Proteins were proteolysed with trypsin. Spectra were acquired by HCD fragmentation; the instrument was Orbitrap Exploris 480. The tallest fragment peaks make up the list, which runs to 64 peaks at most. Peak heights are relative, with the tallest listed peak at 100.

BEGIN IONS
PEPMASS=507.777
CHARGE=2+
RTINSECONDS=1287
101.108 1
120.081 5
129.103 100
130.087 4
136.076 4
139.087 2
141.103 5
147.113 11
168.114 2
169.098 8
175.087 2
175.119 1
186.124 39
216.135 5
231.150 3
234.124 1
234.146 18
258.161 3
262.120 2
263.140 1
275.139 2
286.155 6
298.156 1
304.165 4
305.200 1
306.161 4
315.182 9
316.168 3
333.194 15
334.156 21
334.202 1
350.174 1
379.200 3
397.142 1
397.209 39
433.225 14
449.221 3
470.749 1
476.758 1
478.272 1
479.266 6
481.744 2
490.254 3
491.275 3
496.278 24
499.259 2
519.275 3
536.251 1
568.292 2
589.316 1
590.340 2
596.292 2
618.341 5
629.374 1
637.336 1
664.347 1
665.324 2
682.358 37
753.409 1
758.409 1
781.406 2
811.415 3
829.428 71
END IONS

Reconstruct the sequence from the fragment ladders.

The precursor is at m/z 507.777, its charge is 2+, and its neutral mass is 1013.539 Da.

We read the y series from the C-terminus, starting from water plus a proton (19.018):
y1 147.113: +128.095 = K
y2 234.146: +87.033 = S
y3 397.209: +163.063 = Y
y4 496.278: +99.069 = V
y5 682.358: +186.080 = W
y6 829.428: +147.070 = F
From the end of the y ladder to the whole peptide (MH+): 185.12 = possibly G + K (order not shown)

b-ion ladder, read starting at the N-terminus, from a single proton (1.007):
b2 186.124: +185.117 = possibly G + K (order not shown)
b3 333.194: +147.070 = F
b4 519.275: +186.081 = W
b5 618.341: +99.066 = V
b6 781.406: +163.065 = Y
What remains between the final b ion and the whole peptide (MH+, less water)? 215.13 = possibly K + S (order not shown)

Partial sequence: (185.117 Da)FWVYSK.

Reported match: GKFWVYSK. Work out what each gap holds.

GK accounts for the 185.117 gap (calc. 185.116).
Its calculated mass is 1013.533 Da, and the precursor gives 1013.539.

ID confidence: 99%
What each peak is: 101.108 immonium K, 120.081 immonium F, 129.103 y1-H2O, 130.087 y1-NH3, 136.076 immonium Y, 147.113 y1, 168.114 b2-H2O, 169.098 b2-NH3, 186.124 b2, 216.135 y2-H2O, 234.146 y2, 258.161 int(WV-CO), 263.140 int(VY), 286.155 int(WV), 305.200 a3, 306.161 int(FW-CO), 315.182 b3-H2O, 316.168 b3-NH3, 333.194 b3, 334.156 int(FW), 350.174 int(VYS), 379.200 y3-H2O, 397.209 y3, 433.225 int(FWV), 449.221 int(WVY), 470.749 y7-NH3++, 478.272 y4-H2O, 479.266 y7++, 491.275 a4, 496.278 y4, 499.259 parent-NH3++, 519.275 b4, 536.251 int(WVYS), 596.292 int(FWVY), 618.341 b5, 664.347 y5-H2O, 682.358 y5, 753.409 a6, 781.406 b6, 811.415 y6-H2O, 829.428 y6